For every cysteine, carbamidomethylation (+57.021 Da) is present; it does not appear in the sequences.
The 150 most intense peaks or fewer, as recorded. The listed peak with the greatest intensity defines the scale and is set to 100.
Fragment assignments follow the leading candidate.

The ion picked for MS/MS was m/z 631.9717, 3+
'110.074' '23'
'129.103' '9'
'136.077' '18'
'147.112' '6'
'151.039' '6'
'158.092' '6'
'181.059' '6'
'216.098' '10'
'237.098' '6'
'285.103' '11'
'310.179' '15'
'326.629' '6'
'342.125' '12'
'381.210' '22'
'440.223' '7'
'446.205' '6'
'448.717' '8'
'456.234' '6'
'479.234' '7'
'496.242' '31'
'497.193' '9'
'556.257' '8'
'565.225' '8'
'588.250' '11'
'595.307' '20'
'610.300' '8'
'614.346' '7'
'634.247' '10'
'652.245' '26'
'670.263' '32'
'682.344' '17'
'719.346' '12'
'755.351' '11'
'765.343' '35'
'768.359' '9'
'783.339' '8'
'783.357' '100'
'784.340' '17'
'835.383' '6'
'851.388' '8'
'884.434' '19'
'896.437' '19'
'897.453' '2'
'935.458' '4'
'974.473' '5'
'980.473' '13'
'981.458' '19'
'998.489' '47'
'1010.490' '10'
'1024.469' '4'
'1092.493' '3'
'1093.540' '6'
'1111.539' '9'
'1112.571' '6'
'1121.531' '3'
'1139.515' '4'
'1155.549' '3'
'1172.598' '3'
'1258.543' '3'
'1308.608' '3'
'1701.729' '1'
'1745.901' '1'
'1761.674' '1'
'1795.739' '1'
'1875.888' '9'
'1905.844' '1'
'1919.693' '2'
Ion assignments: 110.074 (Imm-H); 129.103 (y1-H2O); 136.077 (Imm-Y); 147.112 (y1); 216.098 (int(NT)); 285.103 (b2); 310.179 (y2); 326.629 (b7-H2O²⁺); 342.125 (b3); 381.210 (y3); 448.717 (b9²⁺); 496.242 (y4); 556.257 (b11²⁺); 565.225 (b6-H2O); 595.307 (y5); 652.245 (b7-H2O); 670.263 (b7); 682.344 (y6); 719.346 (b8-CH4SO); 755.351 (a8); 765.343 (b8-H2O); 783.339 (b8); 884.434 (y8); 896.437 (b9); 980.473 (y9-H2O); 981.458 (y9-NH3); 998.489 (y9); 1010.490 (b10); 1093.540 (y10-H2O); 1111.539 (b11)
Leading candidate: HM(ox)GPGSSIINTTSVN(deam)AYK
Confidence: 0.95
Calculated mass: 1892.8938 Da; Mass error: -0.3 ppm; Intensity explained: 62%; Bond coverage: 13 of 17; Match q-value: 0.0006; Observed mass: 1892.893 Da; Order not shown by the fragments: H1-M2, P4-S7

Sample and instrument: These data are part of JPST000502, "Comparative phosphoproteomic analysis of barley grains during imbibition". Recorded for this sample: organism: Hordeum vulgare; strain: Golden Promise; material: embryo; extract: phosphopeptide enrichment (HAMMOC, titania). Digestion protease: trypsin. Analysis was carried out on TripleTOF 5600.